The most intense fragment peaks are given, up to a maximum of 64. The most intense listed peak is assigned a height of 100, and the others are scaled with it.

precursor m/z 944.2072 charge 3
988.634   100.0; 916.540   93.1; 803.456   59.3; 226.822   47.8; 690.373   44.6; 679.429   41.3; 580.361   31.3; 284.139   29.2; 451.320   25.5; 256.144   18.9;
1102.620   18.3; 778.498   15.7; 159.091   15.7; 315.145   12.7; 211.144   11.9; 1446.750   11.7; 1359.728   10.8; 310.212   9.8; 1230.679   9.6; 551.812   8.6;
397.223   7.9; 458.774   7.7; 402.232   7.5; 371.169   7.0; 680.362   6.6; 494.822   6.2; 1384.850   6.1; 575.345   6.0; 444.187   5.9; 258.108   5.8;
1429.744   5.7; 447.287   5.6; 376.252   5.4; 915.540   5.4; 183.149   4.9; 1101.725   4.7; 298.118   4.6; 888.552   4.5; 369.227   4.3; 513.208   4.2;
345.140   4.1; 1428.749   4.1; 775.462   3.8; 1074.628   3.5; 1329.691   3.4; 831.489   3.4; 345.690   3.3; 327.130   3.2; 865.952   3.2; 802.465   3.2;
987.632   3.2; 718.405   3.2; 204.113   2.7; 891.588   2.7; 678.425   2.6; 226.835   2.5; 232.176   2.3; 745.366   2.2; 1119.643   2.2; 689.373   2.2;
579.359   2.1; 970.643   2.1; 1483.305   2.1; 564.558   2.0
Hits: {"(tmtpro)-AAQDIIWQESPWIPLVVEK(tmtpro)": "99%"}
Modified residues: a TMTpro tag on the N-terminus and a TMTpro tag on K19 | Precursor error: +2.5 ppm | Share of listed intensity explained: 81% | Bonds covered: 17 of 18
Fragment matches: y1 at 451.320 | y2 at 580.361 | y3 at 679.429 | y4 at 778.498 | y5 at 891.588 | y6 at 988.634 | y6^2 at 494.822 | y7 at 1101.725 | y9 at 1384.850 | b1 at 376.252 | b2 at 447.287 | b3 at 575.345 | b4 at 690.373 | b5 at 803.456 | b6 at 916.540 | b7 at 1102.620 | b8 at 1230.679 | b9 at 1359.728 | b10 at 1446.750 | b10-18 at 1428.749 | a5 at 775.462 | a7 at 1074.628 | internal-IP-28 at 183.149 | internal-IP at 211.144 | internal-PW-28 at 256.144 | internal-QE at 258.108 | internal-PW at 284.139 | internal-PLV at 310.212 | internal-WQ at 315.145 | internal-QES-18 at 327.130 | internal-QES at 345.140 | internal-SPW at 371.169 | internal-PWI at 397.223 | internal-WQE at 444.187 | imm W at 159.091 | b10-18 M+1 at 1429.744

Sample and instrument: Protein digestion was performed with trypsin. Which instrument? Orbitrap Fusion Lumos.